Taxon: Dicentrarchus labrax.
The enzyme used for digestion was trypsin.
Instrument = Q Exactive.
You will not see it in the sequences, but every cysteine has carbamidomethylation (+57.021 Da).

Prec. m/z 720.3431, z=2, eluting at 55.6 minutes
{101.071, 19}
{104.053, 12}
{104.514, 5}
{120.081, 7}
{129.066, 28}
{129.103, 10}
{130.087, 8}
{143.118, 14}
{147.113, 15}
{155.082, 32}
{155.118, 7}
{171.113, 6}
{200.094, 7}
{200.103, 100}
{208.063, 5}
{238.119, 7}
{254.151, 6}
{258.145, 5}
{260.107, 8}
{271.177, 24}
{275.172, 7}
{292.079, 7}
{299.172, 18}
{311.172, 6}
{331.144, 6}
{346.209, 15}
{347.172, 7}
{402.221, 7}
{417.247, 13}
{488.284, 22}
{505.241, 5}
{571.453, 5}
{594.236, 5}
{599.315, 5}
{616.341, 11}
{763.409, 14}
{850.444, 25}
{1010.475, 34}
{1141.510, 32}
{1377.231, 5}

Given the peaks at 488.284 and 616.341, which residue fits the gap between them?
The peaks are 128.057 apart, matching glutamine (Q) with residue mass 128.059.

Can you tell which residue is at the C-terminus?
That is lysine (K).

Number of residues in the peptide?
Its length is 14 residues.

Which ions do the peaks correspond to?
147.113 is y1 +K | 275.172 is y2 +Q | 346.209 is y3 +A | 417.247 is y4 +A | 488.284 is y5 +A | 616.341 is y6 +Q | 763.409 is y7 +F | 850.444 is y8 +S | 1010.475 is y9 +C | 1141.510 is y10 +M | 129.066 is b2 +GA | 200.103 is b3 +A | 299.172 is b4 +V | 129.103 is y1-H2O | 130.087 is y1-NH3 | 258.145 is y2-NH3 | 599.315 is y6-NH3 | 101.071 is a2 | 271.177 is a4 | 143.118 is internal-AV-CO | 171.113 is internal-AV | 292.079 is internal-MC | 347.172 is internal-FQA | 104.053 is imm. M | 120.081 is imm. F

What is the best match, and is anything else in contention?
1) GAAVMCSFQAAAQK, very strong, 99%

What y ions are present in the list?
y1, y2, y3, y4, y5, y6, y7, y8, y9 and y10.

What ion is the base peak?
The ion b3 accounts for m/z 200.103: the first 3 residues (GAA), charge 1+.